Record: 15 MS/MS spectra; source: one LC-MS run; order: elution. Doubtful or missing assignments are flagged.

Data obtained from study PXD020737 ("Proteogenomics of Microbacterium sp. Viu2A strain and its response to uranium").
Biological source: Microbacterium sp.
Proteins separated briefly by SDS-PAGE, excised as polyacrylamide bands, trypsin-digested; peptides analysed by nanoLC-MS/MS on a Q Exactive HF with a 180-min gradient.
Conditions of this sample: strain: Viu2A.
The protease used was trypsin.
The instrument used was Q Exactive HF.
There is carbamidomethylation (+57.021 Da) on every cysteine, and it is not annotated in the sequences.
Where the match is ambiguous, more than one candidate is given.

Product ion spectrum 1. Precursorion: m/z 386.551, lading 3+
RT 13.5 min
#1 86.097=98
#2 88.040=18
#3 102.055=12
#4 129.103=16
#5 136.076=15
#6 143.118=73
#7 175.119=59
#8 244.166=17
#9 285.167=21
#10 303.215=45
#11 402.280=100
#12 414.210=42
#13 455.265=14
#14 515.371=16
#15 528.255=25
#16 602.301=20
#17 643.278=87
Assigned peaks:
175.119 → y1
303.215 → y2
402.280 → y3
515.371 → y4
285.167 → b3
414.210 → b4
528.255 → b5
643.278 → b6
86.097 → immonium L/I
88.040 → immonium D
102.055 → immonium E
Possible peptides:
1. RGAENDLVKR, 99%
Precursor neutral mass: 1156.631 Da; Residues the ladder does not order: R1-A3

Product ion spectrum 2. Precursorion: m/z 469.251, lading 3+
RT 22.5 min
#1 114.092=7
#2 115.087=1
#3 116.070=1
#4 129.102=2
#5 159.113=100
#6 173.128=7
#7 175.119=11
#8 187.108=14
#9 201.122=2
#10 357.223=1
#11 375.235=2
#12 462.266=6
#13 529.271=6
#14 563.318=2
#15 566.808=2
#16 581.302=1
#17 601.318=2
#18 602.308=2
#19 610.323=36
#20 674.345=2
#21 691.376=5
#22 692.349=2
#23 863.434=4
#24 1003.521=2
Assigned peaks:
175.119 → y1
375.235 → y3
462.266 → y4
563.318 → y5
691.376 → y6
566.808 → y10^2
610.323 → y11^2
187.108 → b2
357.223 → y3-18
674.345 → y6-17
601.318 → y11-18^2
159.113 → a2
173.128 → internal SI-28
201.122 → internal SI
Possible peptides:
1. SVSIRGDQTSTVR, 99%
Precursor neutral mass: 1404.731 Da; Residues the ladder does not order: S1-V2, I4-D7, T11-V12

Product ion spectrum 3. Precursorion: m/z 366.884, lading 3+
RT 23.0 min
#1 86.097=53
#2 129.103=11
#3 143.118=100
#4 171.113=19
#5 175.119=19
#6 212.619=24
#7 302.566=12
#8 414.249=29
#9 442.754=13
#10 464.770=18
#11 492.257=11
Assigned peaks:
175.119 → y1
414.249 → y7^2
464.770 → y8^2
171.113 → b2
143.118 → a2
86.097 → immonium L/I
Possible peptides:
1. GITPLRGTQR, 90%
Precursor neutral mass: 1097.630 Da; Residues the ladder does not order: G1-I2, P4-Q9

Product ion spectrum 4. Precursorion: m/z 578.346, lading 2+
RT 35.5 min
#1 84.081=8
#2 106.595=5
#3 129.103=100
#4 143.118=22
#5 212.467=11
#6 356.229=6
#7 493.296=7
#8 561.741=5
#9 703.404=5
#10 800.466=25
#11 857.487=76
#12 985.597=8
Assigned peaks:
703.404 → y6
800.466 → y7
857.487 → y8
985.597 → y9
493.296 → y9^2
356.229 → b4
143.118 → a2
84.081 → immonium K-17
Possible peptides:
1. GLKGPQITVSR, 90%
Precursor neutral mass: 1154.677 Da; Residues the ladder does not order: G1-L2, Q6-R11

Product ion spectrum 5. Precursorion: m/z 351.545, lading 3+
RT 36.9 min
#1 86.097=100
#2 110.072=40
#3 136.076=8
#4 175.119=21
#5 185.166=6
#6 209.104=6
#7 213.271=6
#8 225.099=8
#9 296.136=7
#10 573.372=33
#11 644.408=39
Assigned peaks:
175.119 → y1
573.372 → y5
644.408 → y6
209.104 → internal HA
225.099 → internal SH
296.136 → internal ASH
86.097 → immonium L/I
110.072 → immonium H
Possible peptides:
1. LASHAATLLR, 90%
Precursor neutral mass: 1051.613 Da; Residues the ladder does not order: L1-H4, A6-L9

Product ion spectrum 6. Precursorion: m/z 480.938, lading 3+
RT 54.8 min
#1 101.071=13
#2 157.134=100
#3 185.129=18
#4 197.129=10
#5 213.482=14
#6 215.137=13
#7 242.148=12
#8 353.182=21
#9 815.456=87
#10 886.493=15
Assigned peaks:
815.456 → y7
886.493 → y8
185.129 → b2
157.134 → a2
242.148 → internal LQ
101.071 → immonium Q
Possible peptides:
1. ALELQAPGVMQRK, 90%
Precursor neutral mass: 1439.792 Da; Residues the ladder does not order: A1-L2, E3-Q5, P7-K13

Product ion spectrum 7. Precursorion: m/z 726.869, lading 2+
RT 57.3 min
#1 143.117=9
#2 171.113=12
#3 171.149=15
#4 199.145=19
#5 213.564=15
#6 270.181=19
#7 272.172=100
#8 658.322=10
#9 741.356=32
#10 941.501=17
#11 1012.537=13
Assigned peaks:
272.172 → y2
741.356 → y7
199.145 → b2
270.181 → b3
171.149 → a2
143.117 → internal VA-28
171.113 → internal VA
Possible peptides:
1. VVAVIDDPDAADPR, 90%
Precursor neutral mass: 1451.723 Da; Residues the ladder does not order: V4-D7, P8-D12, P13-R14

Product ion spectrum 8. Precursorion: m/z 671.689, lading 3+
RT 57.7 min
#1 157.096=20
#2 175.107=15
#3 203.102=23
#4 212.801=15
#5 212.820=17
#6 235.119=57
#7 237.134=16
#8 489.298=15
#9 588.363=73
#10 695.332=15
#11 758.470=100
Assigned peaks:
489.298 → y3
588.363 → y4
758.470 → y6
203.102 → b2
175.107 → a2
157.096 → internal GV
Possible peptides:
1. TTSNAHTLTGDGVGIVWRK, 60%
2. anything else, 40%
Precursor neutral mass: 2012.045 Da

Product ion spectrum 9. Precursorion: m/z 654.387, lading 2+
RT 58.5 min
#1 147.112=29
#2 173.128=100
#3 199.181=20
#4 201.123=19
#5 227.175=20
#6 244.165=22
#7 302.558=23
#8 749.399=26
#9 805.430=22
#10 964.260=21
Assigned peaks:
147.112 → y1
227.175 → b2
749.399 → b7
199.181 → a2
Possible peptides:
1. LLAAHQDLLSVK, 90%
Precursor neutral mass: 1306.759 Da; Residues the ladder does not order: A3-D7, L8-V11

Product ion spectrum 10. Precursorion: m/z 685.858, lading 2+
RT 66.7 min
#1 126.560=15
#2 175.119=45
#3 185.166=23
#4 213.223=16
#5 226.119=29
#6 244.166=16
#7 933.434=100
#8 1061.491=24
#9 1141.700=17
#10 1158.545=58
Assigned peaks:
175.119 → y1
933.434 → y8
1061.491 → y9
1158.545 → y10
185.166 → a2
226.119 → internal PQ
Possible peptides:
1. VLPQGTWAEVDR, 90%
Precursor neutral mass: 1369.701 Da; Residues the ladder does not order: V1-L2, G5-D11

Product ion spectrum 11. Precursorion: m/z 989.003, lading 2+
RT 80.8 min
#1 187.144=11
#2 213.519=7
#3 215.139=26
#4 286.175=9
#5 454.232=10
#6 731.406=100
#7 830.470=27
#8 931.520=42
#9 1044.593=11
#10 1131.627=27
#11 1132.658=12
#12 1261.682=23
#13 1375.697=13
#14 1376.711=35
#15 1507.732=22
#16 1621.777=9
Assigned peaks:
731.406 → y7
830.470 → y8
931.520 → y9
1044.593 → y10
1131.627 → y11
1375.697 → y13
215.139 → b2
286.175 → b3
454.232 → b5-17
187.144 → a2
Possible peptides:
1. TLAANMDESLTVPTATSVR, 90%
Precursor neutral mass: 1975.991 Da; Residues the ladder does not order: T1-L2, A4-M6, D7-E8, P13-R19

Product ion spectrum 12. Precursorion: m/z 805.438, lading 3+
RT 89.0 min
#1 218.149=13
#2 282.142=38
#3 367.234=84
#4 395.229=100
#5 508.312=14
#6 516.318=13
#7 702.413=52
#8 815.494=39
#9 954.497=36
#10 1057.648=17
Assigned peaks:
218.149 → y2
516.318 → y5
702.413 → y7
815.494 → y8
1057.648 → y10
282.142 → b3
395.229 → b4
508.312 → b5
367.234 → a4
Possible peptides:
1. [Gln->pyro-Glu]-QVALLEQDYAKDNKLSVAQVAK, 90%
Precursor neutral mass: 2413.292 Da; Residues the ladder does not order: Q1-A3, E6-D12, N13-K14, S16-V17, A18-V20, A21-K22

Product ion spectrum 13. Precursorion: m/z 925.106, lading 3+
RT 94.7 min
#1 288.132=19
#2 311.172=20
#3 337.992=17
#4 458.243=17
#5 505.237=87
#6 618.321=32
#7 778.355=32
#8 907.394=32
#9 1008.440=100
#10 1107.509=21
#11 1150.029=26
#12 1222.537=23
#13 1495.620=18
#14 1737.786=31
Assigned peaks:
505.237 → y5
618.321 → y6
778.355 → y7
907.394 → y8
1008.440 → y9
1107.509 → y10
1222.537 → y11
1495.620 → y14
311.172 → b4-18
458.243 → b5-18
Possible peptides:
1. AVGTFPGGIHVELTGDDVTECLGGSER, 90%
Precursor neutral mass: 2772.296 Da; Residues the ladder does not order: A1-L13, T14-D16, G23-R27

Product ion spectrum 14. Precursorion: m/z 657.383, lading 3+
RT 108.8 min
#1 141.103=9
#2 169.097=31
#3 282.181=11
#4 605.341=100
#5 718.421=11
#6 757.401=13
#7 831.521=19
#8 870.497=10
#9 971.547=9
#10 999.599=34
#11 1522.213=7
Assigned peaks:
605.341 → y5
718.421 → y6
831.521 → y7
999.599 → y9
757.401 → b7
870.497 → b8
971.547 → b9
141.103 → internal PA-28
169.097 → internal PA
282.181 → internal PAL
Possible peptides:
1. KLAELSDITPALLPGYLR, 90%
Precursor neutral mass: 1969.127 Da; Residues the ladder does not order: K1-D7, P10-A11, P14-R18

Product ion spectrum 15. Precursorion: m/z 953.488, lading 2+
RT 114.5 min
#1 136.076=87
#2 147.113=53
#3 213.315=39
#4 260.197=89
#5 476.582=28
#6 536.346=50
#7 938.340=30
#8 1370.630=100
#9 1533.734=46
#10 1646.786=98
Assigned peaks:
147.113 → y1
260.197 → y2
536.346 → y4
1370.630 → b12
1646.786 → b14
136.076 → immonium Y
Possible peptides:
1. LGGDDWDQRLVDYLIK, 60%
2. anything else, 40%
Precursor neutral mass: 1904.961 Da